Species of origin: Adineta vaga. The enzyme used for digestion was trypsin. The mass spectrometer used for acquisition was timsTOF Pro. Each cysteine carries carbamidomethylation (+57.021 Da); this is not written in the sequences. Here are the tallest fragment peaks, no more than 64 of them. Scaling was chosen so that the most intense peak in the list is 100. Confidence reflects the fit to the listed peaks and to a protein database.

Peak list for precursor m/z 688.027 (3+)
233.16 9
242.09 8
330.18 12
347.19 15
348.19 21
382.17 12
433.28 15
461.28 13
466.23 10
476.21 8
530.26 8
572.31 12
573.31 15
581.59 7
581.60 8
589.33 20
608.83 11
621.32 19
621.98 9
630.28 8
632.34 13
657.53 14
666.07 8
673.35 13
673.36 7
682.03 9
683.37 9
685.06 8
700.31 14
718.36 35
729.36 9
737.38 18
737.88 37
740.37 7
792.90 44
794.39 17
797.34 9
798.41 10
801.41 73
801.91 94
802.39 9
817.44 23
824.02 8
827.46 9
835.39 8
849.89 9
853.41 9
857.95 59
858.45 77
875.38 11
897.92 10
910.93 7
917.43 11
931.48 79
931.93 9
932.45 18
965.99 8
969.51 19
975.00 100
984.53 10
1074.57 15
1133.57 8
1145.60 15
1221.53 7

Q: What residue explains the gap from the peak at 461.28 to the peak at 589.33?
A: A gap of 128.05 fits glutamine (Q), residue mass 128.06.

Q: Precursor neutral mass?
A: Computed: 2061.059 Da. Method: (m/z − 1.00728) × 3.

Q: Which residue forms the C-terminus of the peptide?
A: K = lysine.

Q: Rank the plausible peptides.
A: ISFIQQEAAEKVEEIEAK (confidence 99%)

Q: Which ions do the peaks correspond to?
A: 330.18 is b_3-H2O, 347.19 is y_3, 348.19 is b_3, 433.28 is a_4, 461.28 is b_4, 572.31 is b_5-NH3, 573.31 is y_10++, 589.33 is b_5, 608.83 is y_11++, 621.32 is y_16+++, 673.35 is y_12++, 682.03 is precursor-H2O+++, 718.36 is y_6, 737.38 is b_13++, 792.90 is b_14-H2O++, 801.41 is y_14++, 801.91 is b_14++, 817.44 is y_7, 857.95 is y_15++, 858.45 is b_15++, 931.48 is y_16++, 965.99 is y_17-H2O++, 975.00 is y_17++, 1074.57 is y_9, 1145.60 is y_10